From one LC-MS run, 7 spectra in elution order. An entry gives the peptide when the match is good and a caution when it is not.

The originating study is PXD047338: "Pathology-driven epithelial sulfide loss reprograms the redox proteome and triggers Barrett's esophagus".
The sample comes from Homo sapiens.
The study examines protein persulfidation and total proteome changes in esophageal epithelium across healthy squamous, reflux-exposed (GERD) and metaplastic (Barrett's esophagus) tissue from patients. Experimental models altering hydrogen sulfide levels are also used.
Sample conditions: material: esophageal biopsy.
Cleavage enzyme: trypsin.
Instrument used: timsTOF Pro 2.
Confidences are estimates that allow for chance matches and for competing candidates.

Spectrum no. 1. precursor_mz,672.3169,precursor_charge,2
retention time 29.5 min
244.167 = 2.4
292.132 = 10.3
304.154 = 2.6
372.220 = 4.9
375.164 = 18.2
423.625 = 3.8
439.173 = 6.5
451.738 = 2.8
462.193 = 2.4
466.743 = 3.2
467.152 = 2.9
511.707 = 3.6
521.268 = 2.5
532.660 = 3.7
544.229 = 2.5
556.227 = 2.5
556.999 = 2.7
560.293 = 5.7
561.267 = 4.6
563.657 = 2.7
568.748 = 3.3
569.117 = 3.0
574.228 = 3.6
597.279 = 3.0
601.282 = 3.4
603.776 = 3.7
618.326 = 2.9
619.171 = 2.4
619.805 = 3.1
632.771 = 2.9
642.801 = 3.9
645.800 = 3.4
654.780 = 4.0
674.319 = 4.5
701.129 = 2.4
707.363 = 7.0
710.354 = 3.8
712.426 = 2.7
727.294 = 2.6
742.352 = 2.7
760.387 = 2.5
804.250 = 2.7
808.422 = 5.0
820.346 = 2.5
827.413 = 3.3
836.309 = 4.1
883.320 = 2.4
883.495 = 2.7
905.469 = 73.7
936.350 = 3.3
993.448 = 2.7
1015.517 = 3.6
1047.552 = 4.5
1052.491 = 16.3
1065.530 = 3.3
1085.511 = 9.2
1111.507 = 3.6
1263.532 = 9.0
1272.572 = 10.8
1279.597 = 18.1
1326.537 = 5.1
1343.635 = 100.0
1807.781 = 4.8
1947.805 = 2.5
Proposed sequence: M(diox)KM(ox)PTFSTPGAK (75%)
Measured neutral mass: 1342.619 Da
What each peak is: 372.220 y4 | 560.293 y6 +ST | 707.363 y7 +F | 808.422 y8 +T | 905.469 y9 +P | 1052.491 y10 +M(ox) | 292.132 b2 +M(diox)K | 439.173 b3 +M(ox) | 375.164 b3-CH4SO

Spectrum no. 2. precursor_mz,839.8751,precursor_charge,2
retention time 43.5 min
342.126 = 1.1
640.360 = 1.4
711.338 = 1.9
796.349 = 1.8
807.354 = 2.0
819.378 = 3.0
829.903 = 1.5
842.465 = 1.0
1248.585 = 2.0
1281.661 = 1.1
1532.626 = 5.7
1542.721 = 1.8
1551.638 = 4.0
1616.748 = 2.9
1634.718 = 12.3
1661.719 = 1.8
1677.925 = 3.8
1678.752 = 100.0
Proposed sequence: S(ph)ETAPAETATPAPVEK (15%); alternatively SETAPAETAT(ph)PAPVEK (15%); alternatively SET(ph)APAETATPAPVEK (10%)
The doubt is over which residue is modified.
Measured neutral mass: 1677.736 Da
What each peak is, taking the likeliest candidate: 640.360 y6 | 1281.661 y13 | 1532.626 b15 | 1678.752 p

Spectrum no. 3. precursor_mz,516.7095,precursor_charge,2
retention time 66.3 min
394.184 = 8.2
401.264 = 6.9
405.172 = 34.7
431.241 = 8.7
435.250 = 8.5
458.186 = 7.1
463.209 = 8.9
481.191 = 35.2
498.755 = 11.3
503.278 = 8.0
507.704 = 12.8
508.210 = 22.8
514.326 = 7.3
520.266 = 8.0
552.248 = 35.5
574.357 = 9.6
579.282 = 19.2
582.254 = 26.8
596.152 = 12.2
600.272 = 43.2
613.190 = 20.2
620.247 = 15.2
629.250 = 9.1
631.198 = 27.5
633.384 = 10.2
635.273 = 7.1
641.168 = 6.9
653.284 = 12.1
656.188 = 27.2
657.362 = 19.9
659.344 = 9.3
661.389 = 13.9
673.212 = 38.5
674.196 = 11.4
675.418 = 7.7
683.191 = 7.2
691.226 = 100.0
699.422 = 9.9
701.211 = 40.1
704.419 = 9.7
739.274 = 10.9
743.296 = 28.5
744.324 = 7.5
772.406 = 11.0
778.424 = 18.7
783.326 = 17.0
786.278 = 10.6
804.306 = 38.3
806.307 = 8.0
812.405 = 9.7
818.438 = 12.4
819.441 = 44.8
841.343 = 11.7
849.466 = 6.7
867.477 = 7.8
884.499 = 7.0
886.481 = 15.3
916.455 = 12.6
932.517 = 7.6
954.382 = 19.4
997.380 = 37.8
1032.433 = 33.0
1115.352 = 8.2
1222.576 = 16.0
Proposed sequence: DLIDFDDR, carrying an aluminium ion in place of three protons (+23.958 Da) at an undetermined site (90%)
Species: Homo sapiens
Measured neutral mass: 1031.404 Da
What each peak is: 405.172 y3 +DDR | 552.248 y4 +F | 691.226 y5 +D(al) | 804.306 y6 +I | 481.191 b4 | 743.296 b6 +FD | 673.212 y5-H2O | 674.196 y5-NH3 | 507.704 p-H2O++ | 508.210 p-NH3++

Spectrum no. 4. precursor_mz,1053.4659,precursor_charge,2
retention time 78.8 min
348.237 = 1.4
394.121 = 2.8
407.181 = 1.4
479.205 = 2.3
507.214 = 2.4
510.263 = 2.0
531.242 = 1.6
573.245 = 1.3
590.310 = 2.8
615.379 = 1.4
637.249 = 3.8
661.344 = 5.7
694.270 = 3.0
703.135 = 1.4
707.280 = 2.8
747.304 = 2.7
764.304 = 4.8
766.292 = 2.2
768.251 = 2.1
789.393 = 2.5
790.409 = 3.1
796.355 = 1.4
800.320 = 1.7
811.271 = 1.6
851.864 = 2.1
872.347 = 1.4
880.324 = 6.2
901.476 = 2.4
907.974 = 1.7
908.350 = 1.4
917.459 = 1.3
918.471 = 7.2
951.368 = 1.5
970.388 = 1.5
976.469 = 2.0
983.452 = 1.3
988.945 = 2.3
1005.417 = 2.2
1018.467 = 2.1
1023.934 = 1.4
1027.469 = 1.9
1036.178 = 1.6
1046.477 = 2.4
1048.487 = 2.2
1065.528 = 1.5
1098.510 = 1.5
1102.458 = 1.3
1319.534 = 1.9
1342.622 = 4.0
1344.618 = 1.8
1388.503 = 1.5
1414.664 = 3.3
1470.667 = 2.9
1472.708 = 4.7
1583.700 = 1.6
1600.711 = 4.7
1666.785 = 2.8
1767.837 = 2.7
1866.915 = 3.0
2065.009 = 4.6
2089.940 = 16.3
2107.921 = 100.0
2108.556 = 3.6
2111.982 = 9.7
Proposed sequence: YDDIEGAN(deam)YFQQANELSK (45%); alternatively YDDIEGANYFQ(deam)QANELSK (30%); alternatively YDDIEGANYFQQ(deam)ANELSK (10%)
The doubt is over which residue is modified.
Measured neutral mass: 2104.917 Da
What each peak is, taking the likeliest candidate: 590.310 y5 | 661.344 y6 +A | 789.393 y7 +Q | 917.459 y8 +Q | 1342.622 y11 +N(deam)YF | 1470.667 y13 +GA | 394.121 b3 +YDD | 507.214 b4 +I | 764.304 b7 +EGA

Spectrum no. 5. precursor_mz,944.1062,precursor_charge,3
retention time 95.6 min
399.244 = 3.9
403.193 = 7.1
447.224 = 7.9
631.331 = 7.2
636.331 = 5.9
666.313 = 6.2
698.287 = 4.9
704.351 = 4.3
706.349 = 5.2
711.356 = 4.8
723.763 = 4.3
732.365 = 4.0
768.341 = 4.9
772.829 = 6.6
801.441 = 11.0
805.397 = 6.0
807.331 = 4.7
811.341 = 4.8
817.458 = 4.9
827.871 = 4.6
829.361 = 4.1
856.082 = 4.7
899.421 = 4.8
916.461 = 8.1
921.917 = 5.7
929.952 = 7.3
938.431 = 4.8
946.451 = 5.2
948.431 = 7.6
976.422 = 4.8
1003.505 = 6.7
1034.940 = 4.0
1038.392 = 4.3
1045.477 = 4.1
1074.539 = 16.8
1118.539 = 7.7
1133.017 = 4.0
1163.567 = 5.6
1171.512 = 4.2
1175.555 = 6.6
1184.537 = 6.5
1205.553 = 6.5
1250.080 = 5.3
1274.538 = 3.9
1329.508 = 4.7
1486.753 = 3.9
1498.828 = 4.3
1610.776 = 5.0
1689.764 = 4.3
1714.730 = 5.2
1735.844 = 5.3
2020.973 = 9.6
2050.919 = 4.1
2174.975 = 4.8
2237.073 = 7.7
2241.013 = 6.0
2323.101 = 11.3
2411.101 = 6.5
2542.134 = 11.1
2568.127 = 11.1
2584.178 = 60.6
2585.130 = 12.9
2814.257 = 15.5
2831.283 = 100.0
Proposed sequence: no peptide assigned
Measured neutral mass: 2829.297 Da

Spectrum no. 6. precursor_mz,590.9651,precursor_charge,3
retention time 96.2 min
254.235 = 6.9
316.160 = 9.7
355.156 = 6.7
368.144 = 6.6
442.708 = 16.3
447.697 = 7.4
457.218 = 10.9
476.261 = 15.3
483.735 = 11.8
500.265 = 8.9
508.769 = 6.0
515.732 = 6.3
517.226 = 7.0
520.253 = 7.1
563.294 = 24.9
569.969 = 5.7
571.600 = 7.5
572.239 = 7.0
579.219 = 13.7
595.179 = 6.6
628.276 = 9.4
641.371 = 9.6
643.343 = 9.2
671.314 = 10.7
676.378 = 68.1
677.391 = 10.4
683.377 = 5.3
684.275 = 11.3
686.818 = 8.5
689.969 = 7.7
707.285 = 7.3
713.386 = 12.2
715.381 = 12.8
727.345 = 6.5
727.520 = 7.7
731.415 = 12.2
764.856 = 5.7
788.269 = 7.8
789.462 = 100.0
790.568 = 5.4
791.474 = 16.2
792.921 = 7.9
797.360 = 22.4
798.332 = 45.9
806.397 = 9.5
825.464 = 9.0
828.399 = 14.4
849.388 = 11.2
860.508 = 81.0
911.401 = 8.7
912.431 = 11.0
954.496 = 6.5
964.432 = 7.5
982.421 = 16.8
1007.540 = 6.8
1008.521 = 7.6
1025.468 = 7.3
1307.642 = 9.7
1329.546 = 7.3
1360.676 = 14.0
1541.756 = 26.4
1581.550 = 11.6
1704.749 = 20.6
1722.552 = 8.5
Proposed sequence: N(deam)GGLGHM(ox)NIALLSDLTK (80%)
Measured neutral mass: 1769.873 Da
What each peak is: 563.294 y5 | 676.378 y6 +L | 789.462 y7 +L | 860.508 y8 +A | 684.275 b7 | 798.332 b8 +N | 911.401 b9 +I | 447.697 b9-NH3++ | 964.432 b10-H2O

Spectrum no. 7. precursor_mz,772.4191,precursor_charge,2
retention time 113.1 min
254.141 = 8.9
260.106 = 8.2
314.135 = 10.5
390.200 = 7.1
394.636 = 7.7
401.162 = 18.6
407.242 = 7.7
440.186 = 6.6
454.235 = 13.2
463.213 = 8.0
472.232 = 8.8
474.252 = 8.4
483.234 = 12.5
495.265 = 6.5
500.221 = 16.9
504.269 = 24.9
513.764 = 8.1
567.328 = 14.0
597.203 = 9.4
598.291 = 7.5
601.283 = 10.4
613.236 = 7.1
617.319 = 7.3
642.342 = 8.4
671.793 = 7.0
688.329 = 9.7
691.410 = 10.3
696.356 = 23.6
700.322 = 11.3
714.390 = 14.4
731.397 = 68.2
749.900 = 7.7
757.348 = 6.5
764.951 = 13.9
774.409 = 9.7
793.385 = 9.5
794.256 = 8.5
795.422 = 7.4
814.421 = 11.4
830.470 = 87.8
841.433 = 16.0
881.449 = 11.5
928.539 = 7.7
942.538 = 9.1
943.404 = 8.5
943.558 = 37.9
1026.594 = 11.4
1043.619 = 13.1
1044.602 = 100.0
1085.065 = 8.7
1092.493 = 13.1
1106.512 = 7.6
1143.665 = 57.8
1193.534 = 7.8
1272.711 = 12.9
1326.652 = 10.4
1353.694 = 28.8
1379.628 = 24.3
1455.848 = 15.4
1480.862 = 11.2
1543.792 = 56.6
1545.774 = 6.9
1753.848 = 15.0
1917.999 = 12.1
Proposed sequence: GVDEVTIVNILTN(deam)R (80%); alternatively GVDEVTIVN(deam)ILTNR (10%)
The doubt is over which residue is modified.
Species: Homo sapiens
Measured neutral mass: 1542.824 Da
What each peak is, taking the likeliest candidate: 504.269 y4 | 731.397 y6 +NI | 830.470 y7 +V | 943.558 y8 +I | 1044.602 y9 +T | 1143.665 y10 +V | 1272.711 y11 +E | 401.162 b4 | 601.283 b6 +VT | 714.390 y6-NH3 | 1026.594 y9-H2O | 696.356 b7-H2O | 795.422 b8-H2O